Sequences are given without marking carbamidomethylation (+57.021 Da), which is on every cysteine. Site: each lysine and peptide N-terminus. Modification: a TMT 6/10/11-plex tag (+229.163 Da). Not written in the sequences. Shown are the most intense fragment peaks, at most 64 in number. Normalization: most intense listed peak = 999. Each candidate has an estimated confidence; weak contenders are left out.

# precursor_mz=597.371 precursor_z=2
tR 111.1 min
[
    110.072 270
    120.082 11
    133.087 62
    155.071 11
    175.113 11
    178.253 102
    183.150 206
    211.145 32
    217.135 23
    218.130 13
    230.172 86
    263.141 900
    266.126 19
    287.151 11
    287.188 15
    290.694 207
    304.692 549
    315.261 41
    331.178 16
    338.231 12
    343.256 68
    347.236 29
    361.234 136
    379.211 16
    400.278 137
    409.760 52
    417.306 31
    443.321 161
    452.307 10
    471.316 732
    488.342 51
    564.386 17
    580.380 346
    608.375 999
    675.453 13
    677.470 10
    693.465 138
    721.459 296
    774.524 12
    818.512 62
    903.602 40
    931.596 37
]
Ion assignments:
b(4) 608.38
y(2) 263.14
b(3) 471.32
b(4)^2 304.69
a(4) 580.38
b(5) 721.46
imm. H 110.07
internal-IP-CO 183.15
a(3) 443.32
a(5) 693.47
b(2) 400.28
b(5)^2 361.23
tag ion 230.17
b(1) 343.26
b(6) 818.51
b(6)^2 409.76
a(1) 315.26
a(7) 903.60
b(7) 931.60
internal-IP 211.15
internal-GAH 266.13
internal-GAHI 379.21
imm. F 120.08
Top hit: IGAHIPIPF - near certain
Chemical formula: C56[13C]4H93N12[15N]O12; Explained intensity: 89%; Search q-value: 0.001; Protein match: Protein translocase subunit SecY (secY, B8G1Y6); Location: 31-39; Cleavage: one end was not made by the enzyme; Order taken from the database: P8-F9

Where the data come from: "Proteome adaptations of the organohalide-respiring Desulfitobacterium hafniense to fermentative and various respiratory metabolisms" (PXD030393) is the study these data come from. Sampled organism(s): Desulfitobacterium hafniense DCB-2. Experimental condition: strain: DCB-2; material: cells; extract: OFF-Gel peptide fraction; fraction: 09. The proteins were cleaved with trypsin. Precursors were fragmented using HCD; instrument: Orbitrap Fusion Lumos.